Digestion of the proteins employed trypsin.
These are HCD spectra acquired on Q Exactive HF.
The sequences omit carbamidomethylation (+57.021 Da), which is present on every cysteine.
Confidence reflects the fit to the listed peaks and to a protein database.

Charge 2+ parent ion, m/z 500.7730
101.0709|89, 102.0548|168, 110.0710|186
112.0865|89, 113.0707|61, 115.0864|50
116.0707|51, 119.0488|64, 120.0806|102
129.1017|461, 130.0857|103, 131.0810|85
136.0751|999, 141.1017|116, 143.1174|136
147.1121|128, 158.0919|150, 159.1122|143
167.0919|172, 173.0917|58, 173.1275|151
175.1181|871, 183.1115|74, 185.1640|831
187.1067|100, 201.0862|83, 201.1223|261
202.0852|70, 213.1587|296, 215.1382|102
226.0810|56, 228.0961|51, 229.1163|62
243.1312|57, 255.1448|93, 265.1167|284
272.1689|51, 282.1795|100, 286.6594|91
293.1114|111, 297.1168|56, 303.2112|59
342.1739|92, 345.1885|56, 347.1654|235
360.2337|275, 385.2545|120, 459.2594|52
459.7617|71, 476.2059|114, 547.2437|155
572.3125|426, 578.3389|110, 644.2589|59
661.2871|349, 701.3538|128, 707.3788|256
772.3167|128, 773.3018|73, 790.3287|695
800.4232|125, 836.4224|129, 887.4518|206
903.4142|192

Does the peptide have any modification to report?
Negative.

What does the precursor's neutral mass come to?
Taking the proton mass 1.00728 off the m/z and then multiplying by 2 gives 999.531 Da.

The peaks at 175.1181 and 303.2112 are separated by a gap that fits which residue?
Spacing 128.0931 -> lysine (K), residue mass 128.0950.

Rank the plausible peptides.
#1 ISVEPDGKR, probability 0.99

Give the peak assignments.
102.0548	immonium E
112.0865	immonium R-17
158.0919	y1-17
173.1275	a2
175.1181	y1
183.1115	b2-18
201.1223	b2
282.1795	b3-18
286.6594	y5^2
303.2112	y2
342.1739	y6-18^2
360.2337	y3
572.3125	y5
701.3538	y6
800.4232	y7
887.4518	y8
Likely interfering peptide: VLENAEGDR (2+), giving b2 213.1587, y3 347.1654, y4 476.2059, y5 547.2437, y6 661.2871, y7 790.3287, y8 903.4142